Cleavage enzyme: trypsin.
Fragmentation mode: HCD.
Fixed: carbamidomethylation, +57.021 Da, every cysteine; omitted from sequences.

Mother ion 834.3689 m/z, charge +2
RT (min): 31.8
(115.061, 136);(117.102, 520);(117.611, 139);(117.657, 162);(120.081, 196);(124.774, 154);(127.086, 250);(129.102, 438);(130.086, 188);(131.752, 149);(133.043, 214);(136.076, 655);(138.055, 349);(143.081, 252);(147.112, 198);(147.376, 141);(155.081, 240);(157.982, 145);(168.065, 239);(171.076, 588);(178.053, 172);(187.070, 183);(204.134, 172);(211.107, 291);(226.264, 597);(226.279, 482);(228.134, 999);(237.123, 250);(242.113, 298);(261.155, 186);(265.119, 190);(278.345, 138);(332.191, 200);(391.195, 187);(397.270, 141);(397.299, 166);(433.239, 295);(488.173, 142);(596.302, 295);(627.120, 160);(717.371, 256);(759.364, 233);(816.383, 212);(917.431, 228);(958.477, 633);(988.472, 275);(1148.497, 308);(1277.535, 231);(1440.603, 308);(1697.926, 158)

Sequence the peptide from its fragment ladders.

The precursor is at m/z 834.3689, its charge is 2+, and its neutral mass is 1666.723 Da.

y series | from C-terminus | start H2O + H+ (19.018):
y1 147.112: +128.094 = K
y2 204.134: +57.022 = G
y3 261.155: +57.021 = G
y4 332.191: +71.036 = A
y5 433.239: +101.048 = T
y6 596.302: +163.063 = Y
y7 759.364: +163.062 = Y
y8 816.383: +57.019 = G
y9 917.431: +101.048 = T
y10 988.472: +71.041 = A
y11 1148.497: +160.025 = C(+57.02)
y12 1277.535: +129.038 = E
y13 1440.603: +163.068 = Y
MH+ minus the last y ion: 227.13 = possibly A + R, or L/I + N, or Q + V

Reading the b ions from the N-terminus, with a proton (1.007) as the start:
b2 228.134: +227.127 = possibly A + R, or L/I + N, or Q + V
b3 391.195: +163.061 = Y

Putting the steps together: {227.127}YECATGYYTAGGK. This is not a full sequence.

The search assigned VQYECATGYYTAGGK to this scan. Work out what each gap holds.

227.127 = VQ (calculated 227.127)
The whole peptide comes to 1666.730 Da, against 1666.723 measured.

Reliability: firm, 99%
Marked peaks: {"b2": 228.134, "imm Y": 136.076, "y1-H2O": 129.102, "y11": 1148.497, "y13": 1440.603, "y5": 433.239, "y6": 596.302, "b2-NH3": 211.107, "y10": 988.472, "y7": 759.364, "y12": 1277.535, "y9": 917.431, "imm C(cam)": 133.043, "y8": 816.383, "y4": 332.191, "y1": 147.112, "y1-NH3": 130.086, "b3": 391.195, "y3": 261.155, "y2": 204.134}